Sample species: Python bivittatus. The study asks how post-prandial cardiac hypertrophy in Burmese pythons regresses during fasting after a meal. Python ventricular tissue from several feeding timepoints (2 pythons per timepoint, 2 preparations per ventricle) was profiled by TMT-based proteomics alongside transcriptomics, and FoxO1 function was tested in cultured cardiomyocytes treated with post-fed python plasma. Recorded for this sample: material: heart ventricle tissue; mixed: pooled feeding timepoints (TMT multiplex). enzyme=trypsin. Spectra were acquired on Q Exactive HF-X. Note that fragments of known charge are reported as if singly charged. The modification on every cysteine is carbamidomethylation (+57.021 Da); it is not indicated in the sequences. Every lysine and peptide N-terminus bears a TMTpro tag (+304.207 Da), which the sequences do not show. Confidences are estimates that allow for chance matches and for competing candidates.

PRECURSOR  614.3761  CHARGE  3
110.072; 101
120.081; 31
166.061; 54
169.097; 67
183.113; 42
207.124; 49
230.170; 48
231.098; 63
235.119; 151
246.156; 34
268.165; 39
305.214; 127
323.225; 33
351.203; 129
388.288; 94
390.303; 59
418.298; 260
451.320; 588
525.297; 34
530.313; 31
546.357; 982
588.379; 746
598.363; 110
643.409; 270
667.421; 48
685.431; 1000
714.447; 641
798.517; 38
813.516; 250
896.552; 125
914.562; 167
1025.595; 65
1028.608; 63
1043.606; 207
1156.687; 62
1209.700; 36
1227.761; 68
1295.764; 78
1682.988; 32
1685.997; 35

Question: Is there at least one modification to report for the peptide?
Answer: None.

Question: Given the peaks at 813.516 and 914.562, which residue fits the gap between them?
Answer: The separation is 101.046, consistent with threonine (T) at residue mass 101.048.

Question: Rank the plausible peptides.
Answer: IQPAVTELPHK
Reliability: firm, 99%

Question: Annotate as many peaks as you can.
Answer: 110.072 = Imm-H, 169.097 = internal PA, 207.124 = internal PH-CO, 231.098 = internal TE, 235.119 = internal PH, 268.165 = internal PAV, 305.214 = whole tag, 390.303 = a1, 418.298 = b1, 451.320 = y1, 546.357 = b2, 588.379 = y2, 643.409 = b3, 667.421 = y3-H2O, 685.431 = y3, 714.447 = b4, 798.517 = y4, 813.516 = b5, 896.552 = b6-H2O, 914.562 = b6, 1025.595 = b7-H2O, 1028.608 = y6, 1043.606 = b7, 1156.687 = b8, 1295.764 = y9

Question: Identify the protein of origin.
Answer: Septin-9 isoform X1 (SEPT9, A0A9F2NQN2), residues 224 to 234.

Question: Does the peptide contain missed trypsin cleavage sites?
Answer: No.